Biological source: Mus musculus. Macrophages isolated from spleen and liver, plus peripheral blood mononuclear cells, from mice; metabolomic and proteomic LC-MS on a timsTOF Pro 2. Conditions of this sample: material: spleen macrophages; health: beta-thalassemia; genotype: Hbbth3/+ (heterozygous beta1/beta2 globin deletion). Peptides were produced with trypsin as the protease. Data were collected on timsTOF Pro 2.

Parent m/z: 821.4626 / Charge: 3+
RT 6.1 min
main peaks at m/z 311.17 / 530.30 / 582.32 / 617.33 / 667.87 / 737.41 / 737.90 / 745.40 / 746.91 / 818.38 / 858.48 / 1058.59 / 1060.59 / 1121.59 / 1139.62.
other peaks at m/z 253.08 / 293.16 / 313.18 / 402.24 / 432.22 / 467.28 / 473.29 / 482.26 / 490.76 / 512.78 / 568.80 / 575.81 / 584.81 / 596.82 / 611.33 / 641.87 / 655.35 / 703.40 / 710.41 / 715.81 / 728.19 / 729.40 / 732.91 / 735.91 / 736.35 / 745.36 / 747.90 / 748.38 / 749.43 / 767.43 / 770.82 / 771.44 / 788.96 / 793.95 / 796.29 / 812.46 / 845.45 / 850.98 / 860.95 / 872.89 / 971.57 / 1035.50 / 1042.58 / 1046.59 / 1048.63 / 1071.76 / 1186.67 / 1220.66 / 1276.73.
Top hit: IAVSKPNGPLADLQSLLQSGAQVR
Confidence: secure, 99%
Modified residues: none
Calculated monoisotopic mass: 2461.3653 Da
Precursor error: +0.3 ppm
Matched intensity: 54%
Bonds covered: 15 of 23
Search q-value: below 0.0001
From protein: 5'-3' exonuclease PLD3 (Pld3, O35405)
Protein's organism: Mus musculus
Measured neutral mass: 2461.366 Da
Stretches of unproven order: I1-A2, V3-S4, K5-N7, P9-A11, Q22-R24
Peak assignments:
402.24 y3
473.29 y4
530.30 y5
617.33 y6
745.40 y7
858.48 y8
971.57 y9
1058.59 y10
1186.67 y11
1046.59 y20++
1139.62 y22++
710.41 b7
767.43 b8
1048.63 b11
582.32 b12++
1276.73 b13
584.81 y11-H2O++
641.87 y12-NH3++
749.43 b8-H2O
737.41 b15-H2O++
737.90 b15-NH3++
793.95 b16-H2O++
850.98 b17-NH3++